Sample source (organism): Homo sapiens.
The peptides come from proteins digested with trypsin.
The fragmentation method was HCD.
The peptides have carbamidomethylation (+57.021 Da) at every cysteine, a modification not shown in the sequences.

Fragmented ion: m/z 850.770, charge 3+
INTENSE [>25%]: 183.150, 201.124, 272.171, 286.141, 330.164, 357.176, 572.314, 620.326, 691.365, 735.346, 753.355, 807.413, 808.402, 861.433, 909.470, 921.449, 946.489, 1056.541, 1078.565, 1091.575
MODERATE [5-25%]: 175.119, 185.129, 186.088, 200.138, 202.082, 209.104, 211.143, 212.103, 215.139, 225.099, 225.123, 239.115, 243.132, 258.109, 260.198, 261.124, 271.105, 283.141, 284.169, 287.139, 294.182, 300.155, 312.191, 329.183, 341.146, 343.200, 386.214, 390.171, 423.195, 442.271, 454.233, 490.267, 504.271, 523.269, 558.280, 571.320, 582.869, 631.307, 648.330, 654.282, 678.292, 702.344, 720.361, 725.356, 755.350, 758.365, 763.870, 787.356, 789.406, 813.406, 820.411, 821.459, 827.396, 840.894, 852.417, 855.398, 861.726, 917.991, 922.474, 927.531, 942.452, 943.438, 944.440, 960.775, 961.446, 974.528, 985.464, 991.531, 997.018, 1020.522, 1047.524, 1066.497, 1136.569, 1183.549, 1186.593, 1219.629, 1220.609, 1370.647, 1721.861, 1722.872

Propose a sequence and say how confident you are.
SLELDTGLPYELQAVTEAPHNPR - 99%

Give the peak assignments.
y1 = 175.119 | y2 = 272.171 | y3 = 386.214 | y4 = 523.269 | y5 = 620.326 | y6 = 691.365 | y7 = 820.411 | y8 = 921.449 | y9 = 1020.522 | y10 = 1091.575 | y11 = 1219.629 | y15 = 1721.861 | y15^2 = 861.433 | y16^2 = 917.991 | y17^2 = 946.489 | y18^2 = 997.018 | b2 = 201.124 | b3 = 330.164 | b5 = 558.280 | y15-18^2 = 852.417 | y16-17^2 = 909.470 | PYELQ internal = 631.307 | PYELQA internal = 702.344 | y15 M+1 = 1722.872

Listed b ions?
b2, b3 and b5.

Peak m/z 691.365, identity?
m/z 691.365: y6, the last 6 residues (APHNPR), charge 1+.

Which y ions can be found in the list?
y1, y2, y3, y4, y5, y6, y7, y8, y9, y10, y11, y15, y16, y17 and y18.

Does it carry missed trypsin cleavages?
No.